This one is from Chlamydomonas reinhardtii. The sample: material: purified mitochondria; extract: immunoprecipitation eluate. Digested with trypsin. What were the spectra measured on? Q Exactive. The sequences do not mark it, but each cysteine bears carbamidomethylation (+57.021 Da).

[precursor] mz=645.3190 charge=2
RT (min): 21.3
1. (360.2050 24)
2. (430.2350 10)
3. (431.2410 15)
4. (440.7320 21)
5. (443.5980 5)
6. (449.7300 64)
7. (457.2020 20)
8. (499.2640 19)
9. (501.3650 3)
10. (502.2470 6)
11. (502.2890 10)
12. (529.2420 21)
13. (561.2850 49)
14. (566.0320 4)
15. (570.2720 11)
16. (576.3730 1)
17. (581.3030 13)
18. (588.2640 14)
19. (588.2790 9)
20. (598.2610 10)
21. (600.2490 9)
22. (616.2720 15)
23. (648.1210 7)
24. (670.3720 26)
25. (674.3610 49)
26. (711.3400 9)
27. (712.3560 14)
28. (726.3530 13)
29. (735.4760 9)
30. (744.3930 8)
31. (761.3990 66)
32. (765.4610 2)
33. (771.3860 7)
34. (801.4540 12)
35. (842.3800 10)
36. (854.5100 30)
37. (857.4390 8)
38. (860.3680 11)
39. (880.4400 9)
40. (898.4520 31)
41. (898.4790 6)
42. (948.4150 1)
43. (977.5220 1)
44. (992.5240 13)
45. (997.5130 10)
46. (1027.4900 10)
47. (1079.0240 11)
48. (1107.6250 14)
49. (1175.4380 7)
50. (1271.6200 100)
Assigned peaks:
ion	m/z
y4	430.2350
y5 +M	561.2850
y6 +I	674.3610
y7 +S	761.3990
y8 +H	898.4520
y8^2+	449.7300
y9 +V	997.5130
y9^2+	499.2640
b4	529.2420
b5 +S	616.2720
y8-H2O	880.4400
y8-H2O^2+	440.7320
b5-H2O	598.2610
b6-H2O	711.3400
b7-H2O	842.3800
a5	588.2790
Candidate sequences:
  EYVHSIMAPSR (confident)
Mods: none | Calculated monoisotopic mass: 1288.6234 Da | Cleavages seen: 6 of 10 | Protein match: Uncharacterized protein (CHLRE_12g509750v5, A8IKI9) | Organism: Chlamydomonas reinhardtii | Precursor neutral mass: 1288.623 Da | Stretches of unproven order: E1-Y2, A8-R11